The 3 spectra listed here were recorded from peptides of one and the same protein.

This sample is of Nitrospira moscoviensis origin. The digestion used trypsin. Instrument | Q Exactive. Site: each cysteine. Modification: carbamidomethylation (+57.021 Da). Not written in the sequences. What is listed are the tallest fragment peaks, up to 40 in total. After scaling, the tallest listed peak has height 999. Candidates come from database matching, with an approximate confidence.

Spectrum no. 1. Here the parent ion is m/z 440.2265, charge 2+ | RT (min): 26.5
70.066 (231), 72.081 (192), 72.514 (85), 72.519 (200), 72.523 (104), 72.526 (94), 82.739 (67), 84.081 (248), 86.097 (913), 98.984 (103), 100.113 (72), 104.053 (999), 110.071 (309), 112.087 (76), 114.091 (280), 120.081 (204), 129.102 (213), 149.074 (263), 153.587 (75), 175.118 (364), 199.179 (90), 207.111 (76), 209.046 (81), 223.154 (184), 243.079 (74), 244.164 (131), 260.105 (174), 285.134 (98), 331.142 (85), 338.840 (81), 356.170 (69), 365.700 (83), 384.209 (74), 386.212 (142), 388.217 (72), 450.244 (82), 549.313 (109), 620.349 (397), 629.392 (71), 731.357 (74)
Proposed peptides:
#1 MQAVFQR (prob. 95%)
Ion assignments:
70.066 231 ?
72.081 192 immonium V
72.514 85 ?
72.519 200 ?
72.523 104 ?
72.526 94 ?
82.739 67 ?
84.081 248 ?
86.097 913 ?
98.984 103 ?
100.113 72 ?
104.053 999 immonium M
110.071 309 ?
112.087 76 immonium R-NH3
114.091 280 ?
120.081 204 immonium F
129.102 213 ?
149.074 263 ?
153.587 75 ?
175.118 364 y1
199.179 90 ?
207.111 76 ?
209.046 81 ?
223.154 184 ?
243.079 74 b2-NH3
244.164 131 ?
260.105 174 b2
285.134 98 ?
331.142 85 b3
338.840 81 ?
356.170 69 ?
365.700 83 ?
384.209 74 ?
386.212 142 ?
388.217 72 ?
450.244 82 y3
549.313 109 y4
620.349 397 y5
629.392 71 ?
731.357 74 ?

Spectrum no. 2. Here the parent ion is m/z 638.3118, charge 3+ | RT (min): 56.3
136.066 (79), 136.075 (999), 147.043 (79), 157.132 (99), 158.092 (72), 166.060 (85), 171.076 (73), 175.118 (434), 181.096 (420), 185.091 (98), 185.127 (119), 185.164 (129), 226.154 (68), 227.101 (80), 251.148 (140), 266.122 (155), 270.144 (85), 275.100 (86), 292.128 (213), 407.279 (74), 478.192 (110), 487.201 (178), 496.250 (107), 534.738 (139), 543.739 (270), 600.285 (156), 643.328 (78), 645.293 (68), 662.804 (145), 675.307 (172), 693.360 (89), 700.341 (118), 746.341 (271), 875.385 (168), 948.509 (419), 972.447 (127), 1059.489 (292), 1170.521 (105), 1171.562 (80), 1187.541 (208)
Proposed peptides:
#1 YQALIHQSGGGTGFSFSR (prob. 99%)
Ion assignments:
136.066 79 ?
136.075 999 immonium Y
147.043 79 ?
157.132 99 internal-AL-CO
158.092 72 y1-NH3
166.060 85 ?
171.076 73 ?
175.118 434 y1
181.096 420 ?
185.091 98 ?
185.127 119 internal-AL
185.164 129 ?
226.154 68 ?
227.101 80 ?
251.148 140 internal-IH
266.122 155 internal-HQ
270.144 85 ?
275.100 86 b2-NH3
292.128 213 b2
407.279 74 ?
478.192 110 ?
487.201 178 ?
496.250 107 y4
534.738 139 ?
543.739 270 ?
600.285 156 ?
643.328 78 ?
645.293 68 ?
662.804 145 y13^2
675.307 172 ?
693.360 89 ?
700.341 118 y6
746.341 271 ?
875.385 168 ?
948.509 419 ?
972.447 127 y10
1059.489 292 y11
1170.521 105 y12-NH3
1171.562 80 ?
1187.541 208 y12

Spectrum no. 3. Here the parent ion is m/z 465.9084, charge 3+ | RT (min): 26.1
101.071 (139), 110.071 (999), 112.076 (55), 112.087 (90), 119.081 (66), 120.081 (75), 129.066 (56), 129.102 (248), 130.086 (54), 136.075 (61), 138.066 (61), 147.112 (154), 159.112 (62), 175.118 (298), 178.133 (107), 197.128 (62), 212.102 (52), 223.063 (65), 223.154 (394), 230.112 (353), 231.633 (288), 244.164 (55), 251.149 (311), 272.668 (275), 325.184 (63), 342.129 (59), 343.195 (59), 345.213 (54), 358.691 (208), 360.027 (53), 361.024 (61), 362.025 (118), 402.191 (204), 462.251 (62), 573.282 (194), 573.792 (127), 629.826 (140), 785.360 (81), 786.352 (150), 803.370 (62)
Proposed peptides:
#1 HLTQIPEDMRR (prob. 99%)
Ion assignments:
101.071 139 immonium Q
110.071 999 immonium H
112.076 55 ?
112.087 90 immonium R-NH3
119.081 66 ?
120.081 75 ?
129.066 56 ?
129.102 248 ?
130.086 54 ?
136.075 61 ?
138.066 61 ?
147.112 154 ?
159.112 62 ?
175.118 298 y1
178.133 107 ?
197.128 62 ?
212.102 52 internal-TQ-H2O
223.063 65 ?
223.154 394 a2
230.112 353 internal-TQ
231.633 288 y3^2
244.164 55 ?
251.149 311 b2
272.668 275 ?
325.184 63 internal-LTQ-H2O
342.129 59 internal-PED
343.195 59 internal-LTQ
345.213 54 ?
358.691 208 ?
360.027 53 ?
361.024 61 ?
362.025 118 ?
402.191 204 y6^2
462.251 62 b4-H2O
573.282 194 y9^2
573.792 127 ?
629.826 140 y10^2
785.360 81 y6-H2O
786.352 150 y6-NH3
803.370 62 y6

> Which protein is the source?
Vitamin B12-dependent ribonucleotide reductase (nrdZ, A0A0K2GB93).

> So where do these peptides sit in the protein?
YQALIHQSGGGTGFSFSR (112-129), HLTQIPEDMRR (488-498), MQAVFQR (514-520).

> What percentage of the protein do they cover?
The coverage comes to 36 of 577 residues, or 6%.